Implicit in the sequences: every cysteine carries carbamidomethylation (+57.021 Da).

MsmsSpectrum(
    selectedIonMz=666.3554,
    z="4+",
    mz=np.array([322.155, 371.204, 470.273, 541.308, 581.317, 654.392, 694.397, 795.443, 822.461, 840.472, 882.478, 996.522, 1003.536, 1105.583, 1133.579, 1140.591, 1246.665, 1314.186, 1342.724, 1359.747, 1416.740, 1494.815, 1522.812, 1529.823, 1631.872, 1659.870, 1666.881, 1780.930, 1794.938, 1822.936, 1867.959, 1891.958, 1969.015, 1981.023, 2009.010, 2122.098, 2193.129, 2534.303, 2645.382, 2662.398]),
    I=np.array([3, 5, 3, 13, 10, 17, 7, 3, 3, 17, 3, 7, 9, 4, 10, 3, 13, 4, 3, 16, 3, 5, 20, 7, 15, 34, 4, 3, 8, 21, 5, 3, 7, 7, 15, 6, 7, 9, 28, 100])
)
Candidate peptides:
- RPNVNLTSNHLLYHYWIAVSHK (prob. 99%)
Modified residues: none
Elemental formula: C123H184N36O31
Precursor mass error: -0.1 ppm
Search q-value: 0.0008
Neutral mass: 2661.392 Da
Order not fixed by the main ion series: R1-N5, S20-K22
Fragment assignments:
371.204: y3
470.273: y4
541.308: y5
581.317: b5
654.392: y6
694.397: b6
795.443: b7
822.461: y7-H2O
840.472: y7
882.478: b8
996.522: b9
1003.536: y8
1105.583: a10
1133.579: b10
1140.591: y9
1246.665: b11
1342.724: b12-NH3
1359.747: b12
1416.740: y11
1494.815: a13
1522.812: b13
1529.823: y12
1631.872: a14
1659.870: b14
1666.881: y13
1780.930: y14
1794.938: a15
1822.936: b15
1867.959: y15
1969.015: y16
1981.023: a16
2009.010: b16
2122.098: b17
2193.129: b18
2662.398: prec

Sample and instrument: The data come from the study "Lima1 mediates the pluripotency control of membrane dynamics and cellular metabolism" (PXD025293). Sample source (organism): Mus musculus. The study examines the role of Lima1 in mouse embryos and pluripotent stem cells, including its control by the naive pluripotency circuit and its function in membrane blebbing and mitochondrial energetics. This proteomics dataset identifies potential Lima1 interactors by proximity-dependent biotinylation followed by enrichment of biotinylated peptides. Proximity-biotinylated lysates (1 mg) digested with LysC/trypsin; biotinylated peptides enriched with anti-biotin antibody beads; C18 Stage tips; nanoElute C18 90 min gradient; timsTOF Pro positive mode PASEF. Sample details: treatment: proximity-dependent biotinylation of Lima1 interactors; extract: anti-biotin antibody enrichment of biotinylated peptides. Cleavage enzyme: trypsin. Spectrometer: timsTOF Pro. Where isotope peaks gave a fragment's charge, it was converted to its singly charged m/z.